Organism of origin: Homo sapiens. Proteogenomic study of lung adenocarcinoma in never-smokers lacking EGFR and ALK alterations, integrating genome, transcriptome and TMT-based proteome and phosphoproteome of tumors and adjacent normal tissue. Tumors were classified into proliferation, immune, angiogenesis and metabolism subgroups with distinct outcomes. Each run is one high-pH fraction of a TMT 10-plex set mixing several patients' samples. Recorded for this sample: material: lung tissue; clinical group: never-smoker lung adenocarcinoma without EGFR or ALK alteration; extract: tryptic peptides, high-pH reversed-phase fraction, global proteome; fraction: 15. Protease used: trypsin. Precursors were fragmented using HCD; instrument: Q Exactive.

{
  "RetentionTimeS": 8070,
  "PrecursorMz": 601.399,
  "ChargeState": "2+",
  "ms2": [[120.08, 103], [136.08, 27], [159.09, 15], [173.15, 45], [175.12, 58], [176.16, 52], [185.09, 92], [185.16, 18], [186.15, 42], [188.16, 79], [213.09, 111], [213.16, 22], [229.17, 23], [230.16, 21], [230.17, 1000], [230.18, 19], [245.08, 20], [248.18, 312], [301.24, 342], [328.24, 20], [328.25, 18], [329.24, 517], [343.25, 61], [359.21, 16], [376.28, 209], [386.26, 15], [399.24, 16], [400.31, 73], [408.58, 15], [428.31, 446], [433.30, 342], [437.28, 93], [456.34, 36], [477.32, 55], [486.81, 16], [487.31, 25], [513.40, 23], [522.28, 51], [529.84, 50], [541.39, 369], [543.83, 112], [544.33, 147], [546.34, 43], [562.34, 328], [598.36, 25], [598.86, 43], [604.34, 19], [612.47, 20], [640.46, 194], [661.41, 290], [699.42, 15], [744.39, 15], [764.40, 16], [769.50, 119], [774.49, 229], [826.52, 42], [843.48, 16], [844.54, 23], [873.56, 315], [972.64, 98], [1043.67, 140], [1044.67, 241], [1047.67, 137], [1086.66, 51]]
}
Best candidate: [TMT6plex]-VVLVEGK[TMT6plex]
Estimated confidence: secure, 99%
Explained intensity: 67%; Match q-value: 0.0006; Taxon: Homo sapiens
Ion assignments: intact tag 230.17, b(1) 329.24, b(2) 428.31, b(3) 541.39, a(1) 301.24, y(2) 433.30, y(3) 562.34, y(6) 873.56, y(4) 661.41, y(5) 774.49, y(1) 376.28, b(4) 640.46, y(3)-H2O 544.33, b(5) 769.50, a(2) 400.31, b(6) 826.52, a(3) 513.40, int(VL) 213.16, a(4) 612.47, int(VL-CO) 185.16